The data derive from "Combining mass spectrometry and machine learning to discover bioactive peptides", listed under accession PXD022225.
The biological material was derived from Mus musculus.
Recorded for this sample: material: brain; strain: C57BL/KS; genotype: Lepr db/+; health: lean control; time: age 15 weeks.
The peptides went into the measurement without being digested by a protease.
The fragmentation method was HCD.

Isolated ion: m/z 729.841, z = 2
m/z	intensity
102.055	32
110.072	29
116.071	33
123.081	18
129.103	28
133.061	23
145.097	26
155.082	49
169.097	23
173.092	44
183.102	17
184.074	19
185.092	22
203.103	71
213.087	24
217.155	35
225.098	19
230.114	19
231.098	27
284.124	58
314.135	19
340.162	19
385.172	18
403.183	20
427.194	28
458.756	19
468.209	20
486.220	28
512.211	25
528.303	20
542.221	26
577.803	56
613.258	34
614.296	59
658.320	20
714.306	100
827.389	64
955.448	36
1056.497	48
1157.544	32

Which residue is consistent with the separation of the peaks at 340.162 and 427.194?
The difference is 87.032, which corresponds to serine (S), residue mass 87.032.

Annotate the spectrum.
102.055	E immonium
110.072	H immonium
145.097	a(2)+
155.082	b(2)-H2O+
173.092	b(2)+
185.092	y(2)-H2O+
203.103	y(2)+
213.087	int(TE-H2O)
225.098	int(SH)
230.114	int(TQ)
231.098	int(TE)
284.124	b(3)-H2O+
340.162	y(3)+
385.172	b(4)-H2O+
403.183	b(4)+
427.194	y(4)+
486.220	b(5)-H2O+
542.221	y(5)+
613.258	y(6)+
714.306	y(7)+
827.389	y(8)+
955.448	y(9)+
1056.497	y(10)+
1157.544	y(11)+

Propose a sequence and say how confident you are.
ATETTQLTADSHPS (0.99)

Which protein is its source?
DnaJ homolog subfamily C member 5 (Dnajc5, P60904), residues 178 to 191.

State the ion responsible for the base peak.
The identity of the m/z 714.306 peak is y(7)+: the last 7 residues (TADSHPS), charge 1+.

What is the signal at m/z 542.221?
The peak at m/z 542.221 comes from y(5)+, that is, the last 5 residues (DSHPS), charge 1+.

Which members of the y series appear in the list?
y2, y3, y4, y5, y6, y7, y8, y9, y10 and y11.